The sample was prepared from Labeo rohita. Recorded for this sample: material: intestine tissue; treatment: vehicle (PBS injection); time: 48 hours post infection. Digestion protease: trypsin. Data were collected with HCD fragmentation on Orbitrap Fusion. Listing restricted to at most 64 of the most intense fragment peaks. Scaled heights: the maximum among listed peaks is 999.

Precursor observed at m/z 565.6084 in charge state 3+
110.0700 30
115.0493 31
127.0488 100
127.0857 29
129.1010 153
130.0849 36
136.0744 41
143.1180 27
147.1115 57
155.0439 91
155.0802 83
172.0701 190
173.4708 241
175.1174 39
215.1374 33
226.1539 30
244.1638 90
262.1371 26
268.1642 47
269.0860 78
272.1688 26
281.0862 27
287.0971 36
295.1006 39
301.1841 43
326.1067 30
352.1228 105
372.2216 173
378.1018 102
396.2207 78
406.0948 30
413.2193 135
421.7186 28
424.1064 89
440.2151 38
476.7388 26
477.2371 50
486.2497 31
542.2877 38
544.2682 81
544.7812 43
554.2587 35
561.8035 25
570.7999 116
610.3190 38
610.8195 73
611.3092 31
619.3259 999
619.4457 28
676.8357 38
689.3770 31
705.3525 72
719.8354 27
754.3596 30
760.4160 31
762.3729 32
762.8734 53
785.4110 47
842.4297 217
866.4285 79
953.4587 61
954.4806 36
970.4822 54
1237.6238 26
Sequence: GNNGDPGLQGP[Oxidation]KGDAGPK
How sure: 0.75
Also possible: n/a
Measured neutral mass: 1693.803 Da
What each peak is:
| m/z | ion |
|---|---|
| 147.1115 | y1 |
| 244.1638 | y2 |
| 301.1841 | y3 |
| 372.2216 | y4 |
| 544.2682 | y6 |
| 785.4110 | y8 |
| 842.4297 | y9 |
| 421.7186 | y9^2 |
| 970.4822 | y10 |
| 542.2877 | y11^2 |
| 570.7999 | y12^2 |
| 619.3259 | y13^2 |
| 676.8357 | y14^2 |
| 705.3525 | y15^2 |
| 762.3729 | y16^2 |
| 172.0701 | b2 |
| 129.1010 | y1-H2O |
| 130.0849 | y1-NH3 |
| 226.1539 | y2-H2O |
| 953.4587 | y10-NH3 |
| 476.7388 | y10-H2O^2 |
| 477.2371 | y10-NH3^2 |
| 610.3190 | y13-H2O^2 |
| 155.0439 | b2-NH3 |
| 269.0860 | b3-NH3 |
| 326.1067 | b4-NH3 |
| 127.0857 | int PG-CO |
| 155.0802 | int PG |
| 268.1642 | int PGL |
| 287.0971 | int NGD |
| 396.2207 | int PGLQ |
| 762.8734 | y16^2 isotope |